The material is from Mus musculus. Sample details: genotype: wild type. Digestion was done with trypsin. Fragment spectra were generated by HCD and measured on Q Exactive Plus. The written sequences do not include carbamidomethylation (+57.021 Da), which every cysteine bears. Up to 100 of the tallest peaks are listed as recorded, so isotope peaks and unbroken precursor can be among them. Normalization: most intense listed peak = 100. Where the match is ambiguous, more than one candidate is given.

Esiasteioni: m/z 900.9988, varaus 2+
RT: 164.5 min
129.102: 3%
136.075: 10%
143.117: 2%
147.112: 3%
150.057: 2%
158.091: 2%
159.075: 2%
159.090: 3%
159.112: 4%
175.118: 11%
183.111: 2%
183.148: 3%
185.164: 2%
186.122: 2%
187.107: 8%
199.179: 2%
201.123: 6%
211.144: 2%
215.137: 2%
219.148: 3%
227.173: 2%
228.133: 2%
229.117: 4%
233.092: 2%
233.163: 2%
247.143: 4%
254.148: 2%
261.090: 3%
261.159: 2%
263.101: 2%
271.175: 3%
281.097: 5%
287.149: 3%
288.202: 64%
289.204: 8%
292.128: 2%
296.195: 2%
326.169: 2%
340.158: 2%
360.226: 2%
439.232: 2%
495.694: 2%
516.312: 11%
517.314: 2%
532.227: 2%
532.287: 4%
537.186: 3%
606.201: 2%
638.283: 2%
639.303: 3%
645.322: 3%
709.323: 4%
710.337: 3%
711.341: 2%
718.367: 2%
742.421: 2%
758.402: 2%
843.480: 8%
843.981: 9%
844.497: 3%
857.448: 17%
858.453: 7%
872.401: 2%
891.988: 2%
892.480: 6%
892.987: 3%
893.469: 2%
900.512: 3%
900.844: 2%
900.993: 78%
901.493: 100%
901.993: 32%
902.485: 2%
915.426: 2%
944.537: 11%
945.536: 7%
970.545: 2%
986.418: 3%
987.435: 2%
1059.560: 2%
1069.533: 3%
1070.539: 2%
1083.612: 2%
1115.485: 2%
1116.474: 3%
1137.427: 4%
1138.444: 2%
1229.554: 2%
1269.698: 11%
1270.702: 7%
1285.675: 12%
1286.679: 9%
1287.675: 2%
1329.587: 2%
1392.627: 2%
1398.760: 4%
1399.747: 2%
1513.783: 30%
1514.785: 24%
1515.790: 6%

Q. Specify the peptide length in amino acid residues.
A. 15 amino acid residues.

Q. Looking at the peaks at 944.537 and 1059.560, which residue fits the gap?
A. The gap is 115.023, which matches aspartate (D), residue mass 115.027.

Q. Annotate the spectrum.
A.
158.091,y1-NH3
175.118,y1
183.148,int PL-CO
199.179,int IL-CO
201.123,a2
211.144,int PL
227.173,int IL
229.117,b2
233.163,int IF-CO
261.159,int IF
271.175,y2-NH3
288.202,y2
289.204,y2 iso1
326.169,int PLD
516.312,y4
517.314,y4 iso1
532.287,b4
718.367,y6
742.421,b6
843.480,y14²⁺
843.981,y14²⁺ iso1
857.448,b7
858.453,b7 iso1
891.988,prec-H2O²⁺
892.480,prec-NH3²⁺
892.987,prec-NH3²⁺ iso1
900.993,prec²⁺
901.493,prec²⁺ iso1
901.993,prec²⁺ iso2
944.537,y8
945.536,y8 iso1
1059.560,y9
1083.612,b9
1269.698,y11
1270.702,y11 iso1
1285.675,b11
1286.679,b11 iso1
1287.675,b11 iso2
1398.760,b12
1513.783,b13
1514.785,b13 iso1
1515.790,b13 iso2

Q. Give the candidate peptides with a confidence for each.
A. DIFRPLDILSDLDLR
Probability correct: 99%
Close rivals: none found

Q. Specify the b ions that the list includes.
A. b2, b4, b6, b7, b9, b11, b12 and b13.